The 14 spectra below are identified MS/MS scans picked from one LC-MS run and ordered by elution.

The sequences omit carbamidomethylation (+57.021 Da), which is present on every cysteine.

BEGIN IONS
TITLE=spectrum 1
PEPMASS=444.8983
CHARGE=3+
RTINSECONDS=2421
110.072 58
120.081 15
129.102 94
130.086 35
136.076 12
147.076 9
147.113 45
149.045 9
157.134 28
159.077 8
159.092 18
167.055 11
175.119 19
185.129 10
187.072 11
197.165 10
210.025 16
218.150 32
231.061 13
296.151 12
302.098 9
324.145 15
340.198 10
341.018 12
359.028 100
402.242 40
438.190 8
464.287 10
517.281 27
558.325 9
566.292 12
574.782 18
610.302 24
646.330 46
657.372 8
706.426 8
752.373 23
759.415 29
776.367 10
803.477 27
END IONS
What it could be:
* LADDDPNKFVAK 99%
Molecular formula: C59H93N15O20; Species: Segatella baroniae
Fragment ions:
120.081,immonium F
129.102,y1-H2O
130.086,y1-NH3
147.113,y1
157.134,a2
185.129,b2
218.150,y2
302.098,ADD internal
340.198,PNK internal
402.242,y7²⁺
464.287,y4
574.782,y10²⁺
610.302,y11²⁺
657.372,PNKFVA internal
706.426,y6
803.477,y7

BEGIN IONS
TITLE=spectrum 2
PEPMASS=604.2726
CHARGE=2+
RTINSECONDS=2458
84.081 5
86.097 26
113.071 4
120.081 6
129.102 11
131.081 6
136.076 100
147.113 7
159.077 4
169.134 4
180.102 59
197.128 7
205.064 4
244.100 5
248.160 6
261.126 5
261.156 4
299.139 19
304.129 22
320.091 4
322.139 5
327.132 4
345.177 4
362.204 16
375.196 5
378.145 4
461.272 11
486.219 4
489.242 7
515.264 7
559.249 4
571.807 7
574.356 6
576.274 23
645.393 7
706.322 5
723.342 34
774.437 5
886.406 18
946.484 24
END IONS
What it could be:
* GTYYFSNNNK 99%
Molecular formula: C54H74N14O18; Species: Segatella baroniae
Fragment ions:
84.081,immonium K-NH3
120.081,immonium F
129.102,y1-H2O
131.081,a2
136.076,immonium Y
147.113,y1
159.077,b2
261.156,y2
299.139,YY-CO internal
304.129,b3-H2O
322.139,b3
327.132,YY internal
375.196,y3
489.242,y4
559.249,y5-NH3
576.274,y5
706.322,y6-NH3
723.342,y6
886.406,y7
Likely interfering peptide: IM[Oxidation]GDEALVNTK (2+), giving y2 248.160, b2 261.126, y3 362.204, y4 461.272, y5 574.356, y6 645.393, y7 774.437, y9 946.484

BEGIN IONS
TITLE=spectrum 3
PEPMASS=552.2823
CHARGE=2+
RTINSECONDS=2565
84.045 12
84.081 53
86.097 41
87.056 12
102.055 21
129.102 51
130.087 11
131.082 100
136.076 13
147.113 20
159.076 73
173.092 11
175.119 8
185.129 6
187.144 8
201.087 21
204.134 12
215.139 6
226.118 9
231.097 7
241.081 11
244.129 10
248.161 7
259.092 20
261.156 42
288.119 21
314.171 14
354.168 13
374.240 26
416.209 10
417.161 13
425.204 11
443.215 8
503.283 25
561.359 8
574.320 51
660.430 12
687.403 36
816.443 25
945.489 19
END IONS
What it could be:
* SAEELAEINK 99%
Molecular formula: C46H78N12O19; Species: Segatella baroniae
Fragment ions:
84.045,immonium E-H2O
84.081,immonium K-NH3
86.097,immonium L/I
87.056,immonium N
102.055,immonium E
129.102,y1-H2O
130.087,y1-NH3
131.082,a2
147.113,y1
159.076,b2
173.092,AE-CO internal
185.129,LA internal
201.087,AE internal
231.097,EE-CO internal
241.081,EE-H2O internal
244.129,y2-NH3
259.092,EE internal
261.156,y2
288.119,b3
314.171,ELA internal
374.240,y3
417.161,b4
443.215,AEEL internal
503.283,y4
574.320,y5
687.403,y6
816.443,y7
945.489,y8

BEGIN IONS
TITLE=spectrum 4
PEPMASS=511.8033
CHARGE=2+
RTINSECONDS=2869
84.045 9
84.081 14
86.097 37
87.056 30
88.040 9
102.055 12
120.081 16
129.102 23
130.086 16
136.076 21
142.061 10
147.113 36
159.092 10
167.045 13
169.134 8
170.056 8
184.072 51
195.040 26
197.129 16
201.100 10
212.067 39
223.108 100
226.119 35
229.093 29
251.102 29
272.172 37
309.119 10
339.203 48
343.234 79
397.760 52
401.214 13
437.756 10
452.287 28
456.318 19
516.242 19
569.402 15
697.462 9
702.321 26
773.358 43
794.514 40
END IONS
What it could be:
* NNPQIIPVK 99%
Molecular formula: C46H79N13O13; Species: Segatella baroniae
Fragment ions:
84.045,immonium Q-NH3
84.081,immonium K-NH3
86.097,immonium L/I
87.056,a1
129.102,y1-H2O
130.086,y1-NH3
147.113,y1
201.100,a2
212.067,b2-NH3
229.093,b2
309.119,b3-NH3
339.203,PQI internal
343.234,y3
397.760,y7²⁺
452.287,PQII internal
456.318,y4
569.402,y5
697.462,y6
794.514,y7
Likely interfering peptide: SYAWDEPR (2+), giving b2 251.102, y2 272.172, y3 401.214, y4 516.242, y5 702.321, y6 773.358

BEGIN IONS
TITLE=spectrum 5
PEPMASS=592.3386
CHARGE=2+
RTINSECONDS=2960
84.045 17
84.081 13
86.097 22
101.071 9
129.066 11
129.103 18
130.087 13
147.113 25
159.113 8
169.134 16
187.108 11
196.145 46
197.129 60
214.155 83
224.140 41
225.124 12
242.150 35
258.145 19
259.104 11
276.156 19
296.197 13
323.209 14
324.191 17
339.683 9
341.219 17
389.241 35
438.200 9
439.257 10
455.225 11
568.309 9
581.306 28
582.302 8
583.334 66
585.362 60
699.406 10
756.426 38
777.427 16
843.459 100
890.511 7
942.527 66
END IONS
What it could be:
* QLVSGNPVLEK 99%
Molecular formula: C52H90N14O17; Species: Segatella baroniae
Fragment ions:
84.045,immonium E-H2O
84.081,immonium K-NH3
86.097,immonium L/I
101.071,a1
129.103,y1-H2O
130.087,y1-NH3
147.113,y1
159.113,VS-CO internal
169.134,PV-CO internal
187.108,VS internal
197.129,PV internal
214.155,a2
224.140,b2-H2O
225.124,b2-NH3
242.150,b2
258.145,y2-H2O
259.104,SGN internal
276.156,y2
323.209,b3-H2O
324.191,b3-NH3
341.219,b3
389.241,y3
439.257,PVLE internal
581.306,b6-H2O
583.334,prec-H2O²⁺
585.362,y5
699.406,y6
756.426,y7
777.427,b8-H2O
843.459,y8
890.511,b9-H2O
942.527,y9

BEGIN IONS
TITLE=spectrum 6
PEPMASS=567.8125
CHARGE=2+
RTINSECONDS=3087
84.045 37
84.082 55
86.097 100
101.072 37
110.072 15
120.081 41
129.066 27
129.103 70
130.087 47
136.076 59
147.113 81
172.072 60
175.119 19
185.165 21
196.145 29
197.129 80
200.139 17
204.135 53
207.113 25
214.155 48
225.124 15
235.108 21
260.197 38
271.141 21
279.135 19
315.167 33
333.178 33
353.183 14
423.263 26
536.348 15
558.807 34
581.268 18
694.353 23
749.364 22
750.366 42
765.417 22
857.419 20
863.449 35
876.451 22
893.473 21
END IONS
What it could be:
* QIQNDLYLK 99%
Molecular formula: C51H83N13O16; Species: Segatella baroniae
Fragment ions:
84.045,immonium Q-NH3
84.082,immonium K-NH3
86.097,immonium L/I
101.072,a1
129.103,y1-H2O
130.087,y1-NH3
136.076,immonium Y
147.113,y1
214.155,a2
225.124,b2-NH3
260.197,y2
353.183,b3-NH3
423.263,y3
536.348,y4
558.807,prec-H2O²⁺
581.268,b5-H2O
694.353,b6-H2O
765.417,y6
857.419,b7-H2O
876.451,y7-NH3
893.473,y7

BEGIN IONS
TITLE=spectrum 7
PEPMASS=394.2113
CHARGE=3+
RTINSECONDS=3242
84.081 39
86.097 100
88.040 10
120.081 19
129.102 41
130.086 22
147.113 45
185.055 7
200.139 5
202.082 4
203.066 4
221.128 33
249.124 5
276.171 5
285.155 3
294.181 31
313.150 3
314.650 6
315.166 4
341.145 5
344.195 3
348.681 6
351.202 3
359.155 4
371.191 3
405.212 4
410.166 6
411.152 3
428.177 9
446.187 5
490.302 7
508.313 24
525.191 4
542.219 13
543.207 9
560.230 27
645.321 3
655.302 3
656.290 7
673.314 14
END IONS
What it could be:
* DDKSNLLTFK 99%
Molecular formula: C52H85N13O18; Species: Segatella baroniae
Fragment ions:
84.081,immonium K-NH3
86.097,immonium L/I
88.040,a1
120.081,immonium F
129.102,y1-H2O
130.086,y1-NH3
147.113,y1
202.082,SN internal
203.066,a2
221.128,TF-CO internal
249.124,TF internal
276.171,y2-H2O
294.181,y2
315.166,SNL internal
341.145,b3-H2O
359.155,b3
428.177,b4-H2O
446.187,b4
490.302,y4-H2O
508.313,y4
542.219,b5-H2O
543.207,b5-NH3
560.230,b5
645.321,a6
655.302,b6-H2O
656.290,b6-NH3
673.314,b6

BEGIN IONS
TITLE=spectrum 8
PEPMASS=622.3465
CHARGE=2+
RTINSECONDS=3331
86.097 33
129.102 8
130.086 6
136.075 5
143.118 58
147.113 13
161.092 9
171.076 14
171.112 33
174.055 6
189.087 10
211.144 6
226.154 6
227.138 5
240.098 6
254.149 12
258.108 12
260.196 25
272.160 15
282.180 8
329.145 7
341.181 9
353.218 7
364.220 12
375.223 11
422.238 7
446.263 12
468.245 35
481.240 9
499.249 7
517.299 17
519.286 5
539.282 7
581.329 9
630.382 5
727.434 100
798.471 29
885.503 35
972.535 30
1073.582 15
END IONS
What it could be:
* GLTSSAPLAADIK 99%
Molecular formula: C54H94N14O19; Species: Segatella baroniae
Fragment ions:
86.097,immonium L/I
129.102,y1-H2O
130.086,y1-NH3
143.118,a2
147.113,y1
161.092,TS-CO internal
171.076,TS-H2O internal
171.112,b2
189.087,TS internal
211.144,PL internal
254.149,b3-H2O
258.108,AAD internal
260.196,y2
272.160,b3
282.180,APL internal
341.181,b4-H2O
353.218,APLA internal
364.220,y7²⁺
375.223,y3
446.263,y4
468.245,PLAAD internal
499.249,b6-H2O
517.299,y5
581.329,PLAADI internal
630.382,y6
727.434,y7
798.471,y8
885.503,y9
972.535,y10
1073.582,y11

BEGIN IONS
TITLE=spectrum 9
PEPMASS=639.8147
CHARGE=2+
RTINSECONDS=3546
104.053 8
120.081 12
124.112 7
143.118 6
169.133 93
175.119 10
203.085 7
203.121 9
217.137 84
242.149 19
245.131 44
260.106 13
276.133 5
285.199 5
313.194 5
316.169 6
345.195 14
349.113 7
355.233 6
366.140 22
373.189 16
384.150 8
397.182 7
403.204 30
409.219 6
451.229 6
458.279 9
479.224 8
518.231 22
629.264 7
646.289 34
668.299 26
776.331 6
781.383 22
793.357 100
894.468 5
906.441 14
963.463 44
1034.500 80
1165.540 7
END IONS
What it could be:
* LMAGIFQDNNR 99%
Molecular formula: C54H87N17O17S; Species: Segatella baroniae
Fragment ions:
104.053,immonium M
120.081,immonium F
175.119,y1
203.085,MA internal
217.137,a2
242.149,AGI internal
245.131,b2
260.106,MAG internal
276.133,FQ internal
316.169,b3
345.195,a4
373.189,b4
397.182,y6²⁺
403.204,y3
518.231,y4
629.264,y5-NH3
646.289,y5
776.331,y6-NH3
793.357,y6
906.441,y7
963.463,y8
1034.500,y9
1165.540,y10

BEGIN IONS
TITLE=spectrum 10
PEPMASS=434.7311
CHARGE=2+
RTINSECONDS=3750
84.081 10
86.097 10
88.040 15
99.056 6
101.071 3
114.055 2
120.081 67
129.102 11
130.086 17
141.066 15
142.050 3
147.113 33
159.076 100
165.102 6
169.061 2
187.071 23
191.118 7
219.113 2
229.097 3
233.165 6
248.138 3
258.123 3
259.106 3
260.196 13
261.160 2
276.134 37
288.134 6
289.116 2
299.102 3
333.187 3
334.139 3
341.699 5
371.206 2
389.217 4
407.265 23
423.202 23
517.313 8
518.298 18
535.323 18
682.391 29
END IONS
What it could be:
* DAFQFIK 99%
Molecular formula: C42H61N9O11; Species: Segatella baroniae
Fragment ions:
84.081,immonium K-NH3
86.097,immonium L/I
88.040,a1
101.071,immonium Q
120.081,immonium F
129.102,y1-H2O
130.086,y1-NH3
147.113,y1
159.076,a2
169.061,b2-H2O
187.071,b2
191.118,AF-CO internal
219.113,AF internal
233.165,FI-CO internal
248.138,FQ-CO internal
260.196,y2
261.160,FI internal
276.134,FQ internal
333.187,y5-NH3²⁺
334.139,b3
341.699,y5²⁺
389.217,QFI internal
407.265,y3
423.202,FQF internal
517.313,y4-H2O
518.298,y4-NH3
535.323,y4
682.391,y5

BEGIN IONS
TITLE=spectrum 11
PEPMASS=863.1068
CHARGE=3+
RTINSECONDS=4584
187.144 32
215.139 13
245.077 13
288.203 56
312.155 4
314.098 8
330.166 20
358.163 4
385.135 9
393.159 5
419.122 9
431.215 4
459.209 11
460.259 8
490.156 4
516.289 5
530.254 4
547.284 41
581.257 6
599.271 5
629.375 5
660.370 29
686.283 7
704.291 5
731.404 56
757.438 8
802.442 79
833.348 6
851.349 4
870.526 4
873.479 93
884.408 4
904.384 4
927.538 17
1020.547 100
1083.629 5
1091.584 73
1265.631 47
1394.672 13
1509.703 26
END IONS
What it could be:
* GDIDQQNLPTSFSTGVGIQLLNNR 90%
Molecular formula: C110H179N33O39; Species: Segatella baroniae
Fragment ions:
516.289,y4
629.375,y5
757.438,y6
870.526,y7
884.408,b8
927.538,y8
1083.629,y10
1265.631,y23²⁺

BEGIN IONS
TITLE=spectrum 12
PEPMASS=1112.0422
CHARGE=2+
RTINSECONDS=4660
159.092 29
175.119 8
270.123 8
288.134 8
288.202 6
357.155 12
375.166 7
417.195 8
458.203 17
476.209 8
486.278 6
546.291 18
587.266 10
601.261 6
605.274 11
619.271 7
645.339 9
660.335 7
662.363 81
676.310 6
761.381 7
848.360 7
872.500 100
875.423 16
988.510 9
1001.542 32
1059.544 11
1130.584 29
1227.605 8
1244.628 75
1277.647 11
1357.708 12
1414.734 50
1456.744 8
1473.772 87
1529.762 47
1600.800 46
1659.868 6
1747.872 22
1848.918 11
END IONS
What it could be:
* STWTFADGINEEPLPNYIR 99%
Molecular formula: C101H147N25O32; Species: Segatella baroniae
Fragment ions:
159.092,immonium W
175.119,y1
270.123,TW-H2O internal
288.134,TW internal
288.202,y2
357.155,b3-H2O
375.166,b3
458.203,b4-H2O
476.209,b4
605.274,b5-H2O
645.339,y5-NH3
662.363,y5
676.310,b6-H2O
848.360,b8-H2O
872.500,y7
1001.542,y8
1130.584,y9
1227.605,y10-NH3
1244.628,y10
1357.708,y11
1414.734,y12
1529.762,y13
1600.800,y14
1747.872,y15
1848.918,y16
Likely interfering peptide: ITDSFSVPVFAAINTNPSSQK (2+), giving b4 417.195, y5 546.291, y6 660.335, y7 761.381, y8 875.423, y9 988.510, y10 1059.544, y12 1277.647, y14 1473.772, y16 1659.868

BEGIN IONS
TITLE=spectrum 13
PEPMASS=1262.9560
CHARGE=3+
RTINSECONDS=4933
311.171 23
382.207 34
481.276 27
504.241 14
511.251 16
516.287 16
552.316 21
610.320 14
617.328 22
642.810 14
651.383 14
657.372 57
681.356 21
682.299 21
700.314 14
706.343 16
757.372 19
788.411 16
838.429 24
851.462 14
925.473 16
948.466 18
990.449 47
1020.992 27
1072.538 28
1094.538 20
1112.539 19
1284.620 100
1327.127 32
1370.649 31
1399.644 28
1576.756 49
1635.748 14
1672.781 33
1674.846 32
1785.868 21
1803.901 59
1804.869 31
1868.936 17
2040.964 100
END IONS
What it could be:
* LTSLGYPTTISPEEGTVPSAISSVDPDFHMPQVWK 90%
Molecular formula: C171H260N40O55S; Species: Segatella baroniae
Fragment ions:
617.328,b6-H2O
642.810,y10²⁺
657.372,y5
700.314,y11²⁺
788.411,y6
925.473,y7
1020.992,y18²⁺
1072.538,y8
1112.539,y20-NH3²⁺
1284.620,y10
1327.127,y24²⁺
1370.649,y25²⁺
1399.644,y11
1576.756,y29²⁺
1672.781,y14
1785.868,y15
2040.964,y18

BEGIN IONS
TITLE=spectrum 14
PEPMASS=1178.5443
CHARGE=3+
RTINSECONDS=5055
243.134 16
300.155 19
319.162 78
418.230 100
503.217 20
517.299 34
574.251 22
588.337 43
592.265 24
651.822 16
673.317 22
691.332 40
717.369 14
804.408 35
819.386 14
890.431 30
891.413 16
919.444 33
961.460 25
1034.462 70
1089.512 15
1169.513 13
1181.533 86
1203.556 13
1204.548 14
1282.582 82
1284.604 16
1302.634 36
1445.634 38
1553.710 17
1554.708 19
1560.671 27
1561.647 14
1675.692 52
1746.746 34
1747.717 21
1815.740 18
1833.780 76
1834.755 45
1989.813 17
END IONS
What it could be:
* ELYDAVQAAGANVLEGVSADDYTFDDSEAVVDGK 99%
Molecular formula: C152H229N37O60; Species: Segatella baroniae
Fragment ions:
243.134,b2
300.155,LEG internal
319.162,y3
418.230,y4
503.217,b4-H2O
517.299,y5
574.251,b5-H2O
588.337,y6
592.265,b5
673.317,b6-H2O
691.332,b6
717.369,y7
804.408,y8
819.386,b7
890.431,b8
919.444,y9
961.460,b9
1034.462,y10
1089.512,b11
1181.533,y11
1203.556,b12
1282.582,y12
1284.604,b13-H2O
1302.634,b13
1445.634,y13
1560.671,y14
1675.692,y15
1746.746,y16
1815.740,y17-H2O
1833.780,y17

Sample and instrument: The sample was obtained from Segatella baroniae B14. Protein extraction, SDS-PAGE, in-gel tryptic digest, STAGE tips; nano-LC (C18, 110 min gradient) on Q Exactive HF-X, label-free quantification with MaxQuant. The protease here was trypsin. Fragmentation mode: HCD.